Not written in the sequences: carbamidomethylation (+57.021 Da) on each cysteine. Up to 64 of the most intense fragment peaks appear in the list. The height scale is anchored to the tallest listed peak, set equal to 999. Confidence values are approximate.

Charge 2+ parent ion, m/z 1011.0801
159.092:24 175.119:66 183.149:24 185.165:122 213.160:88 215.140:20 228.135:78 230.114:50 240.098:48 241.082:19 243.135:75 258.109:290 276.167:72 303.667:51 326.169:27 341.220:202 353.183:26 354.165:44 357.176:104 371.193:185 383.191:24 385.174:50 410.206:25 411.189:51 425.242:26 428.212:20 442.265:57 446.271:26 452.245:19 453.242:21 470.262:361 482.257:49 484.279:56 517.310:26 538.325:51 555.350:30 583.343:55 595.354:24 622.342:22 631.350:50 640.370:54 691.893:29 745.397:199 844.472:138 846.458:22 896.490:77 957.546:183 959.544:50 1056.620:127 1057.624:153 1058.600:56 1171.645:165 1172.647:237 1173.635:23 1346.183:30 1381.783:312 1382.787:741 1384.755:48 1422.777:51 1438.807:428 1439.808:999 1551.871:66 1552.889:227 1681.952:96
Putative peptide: IVRDVGPVDILVNNAGITR, probability 99%
Formula: C88H153N27O27
Calculated mass: 2020.1429 Da
Explained intensity: 26%
Cleavages seen: 11 of 18
Order not shown by the fragments: I1-V2, R3-V5, P7-I10, G16-I17
Labelled peaks: {"175.119": "y1", "185.165": "a2", "213.160": "b2", "276.167": "y2", "425.242": "int. PVDI", "446.271": "y4", "517.310": "y5", "538.325": "int. PVDIL", "631.350": "y6", "745.397": "y7", "844.472": "y8", "896.490": "y17-NH3²⁺", "957.546": "y9", "1381.783": "y13", "1438.807": "y14"}

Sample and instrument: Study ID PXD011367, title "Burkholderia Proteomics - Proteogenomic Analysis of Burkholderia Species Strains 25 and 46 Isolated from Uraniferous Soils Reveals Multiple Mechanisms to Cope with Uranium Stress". Organism: Burkholderia sp. H5.7(2011). Experimental condition: strain: SRS-46; genome: SAMN08567954; material: cells; treatment: uranyl nitrate; dose: 1000 µM uranium; time: 1 day; medium: 4 M medium with 0.04% yeast extract. The proteins had been digested by trypsin. Source instrument: Q Exactive.